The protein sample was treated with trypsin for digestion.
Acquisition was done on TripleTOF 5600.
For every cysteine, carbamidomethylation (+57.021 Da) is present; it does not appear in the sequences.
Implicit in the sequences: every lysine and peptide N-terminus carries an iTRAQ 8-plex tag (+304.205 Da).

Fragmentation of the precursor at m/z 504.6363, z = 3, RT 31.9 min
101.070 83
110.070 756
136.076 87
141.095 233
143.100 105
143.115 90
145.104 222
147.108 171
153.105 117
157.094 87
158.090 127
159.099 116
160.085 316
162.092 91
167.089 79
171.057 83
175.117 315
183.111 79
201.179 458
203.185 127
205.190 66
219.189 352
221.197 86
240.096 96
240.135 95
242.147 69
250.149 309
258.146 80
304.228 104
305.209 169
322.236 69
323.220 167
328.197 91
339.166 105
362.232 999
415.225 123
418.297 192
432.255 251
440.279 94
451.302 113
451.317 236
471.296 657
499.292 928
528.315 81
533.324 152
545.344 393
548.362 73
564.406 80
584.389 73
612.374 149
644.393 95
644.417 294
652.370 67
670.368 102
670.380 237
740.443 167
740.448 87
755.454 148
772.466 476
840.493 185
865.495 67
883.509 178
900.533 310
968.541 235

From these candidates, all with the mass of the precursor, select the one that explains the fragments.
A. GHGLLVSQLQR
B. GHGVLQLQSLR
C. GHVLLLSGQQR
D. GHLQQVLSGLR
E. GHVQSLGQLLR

D, i.e. GHLQQVLSGLR.

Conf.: 99%
Annotation: b1 = 362.23, b2 = 499.29, immonium H = 110.07, a2 = 471.30, y7 = 772.47, y5 = 545.34, y1 = 175.12, y8 = 900.53, b2++ = 250.15, y6 = 644.42, y4 = 432.26, y8-NH3 = 883.51, b4 = 740.44, b3 = 612.37, y7-NH3 = 755.45, y1-NH3 = 158.09, y4-NH3 = 415.23, int(LSG-H2O) = 240.14, y3-NH3 = 328.20, immonium Q = 101.07, y5-NH3 = 528.32, int(LSG) = 258.15, a3 = 584.39